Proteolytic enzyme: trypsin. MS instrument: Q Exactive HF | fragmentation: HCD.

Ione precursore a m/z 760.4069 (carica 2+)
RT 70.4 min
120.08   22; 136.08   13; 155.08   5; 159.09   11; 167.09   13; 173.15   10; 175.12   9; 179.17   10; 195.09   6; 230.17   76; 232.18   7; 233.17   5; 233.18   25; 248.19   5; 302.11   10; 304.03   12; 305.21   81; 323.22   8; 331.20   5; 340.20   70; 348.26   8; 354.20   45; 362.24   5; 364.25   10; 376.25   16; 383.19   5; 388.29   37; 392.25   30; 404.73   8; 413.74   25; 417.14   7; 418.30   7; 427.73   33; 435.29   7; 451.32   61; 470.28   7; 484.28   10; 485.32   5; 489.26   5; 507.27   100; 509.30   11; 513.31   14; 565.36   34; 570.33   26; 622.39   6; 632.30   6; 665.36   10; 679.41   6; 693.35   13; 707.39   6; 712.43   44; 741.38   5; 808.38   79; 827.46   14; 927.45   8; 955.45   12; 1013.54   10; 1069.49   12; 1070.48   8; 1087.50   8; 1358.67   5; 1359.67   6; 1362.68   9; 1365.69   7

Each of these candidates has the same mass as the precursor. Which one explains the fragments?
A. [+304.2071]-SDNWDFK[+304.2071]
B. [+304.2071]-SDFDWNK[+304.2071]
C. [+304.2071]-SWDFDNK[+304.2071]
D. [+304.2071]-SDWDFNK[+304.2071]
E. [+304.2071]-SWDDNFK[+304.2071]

[+304.2071]-SDWDFNK[+304.2071] (D). Count of matched b and y ions: 5 for A, 7 for B, 7 for C, 11 for D and 7 for E.

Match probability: 99%
Explained peaks: 451.32 [y1], 565.36 [y2], 712.43 [y3], 827.46 [y4], 1013.54 [y5], 392.25 [b1], 507.27 [b2], 693.35 [b3], 808.38 [b4], 955.45 [b5], 1069.49 [b6], 489.26 [b2-H2O], 364.25 [a1], 665.36 [a3], 927.45 [a5], 417.14 [internal DWD], 120.08 [Imm-F], 159.09 [Imm-W], 305.21 [cleaved tag]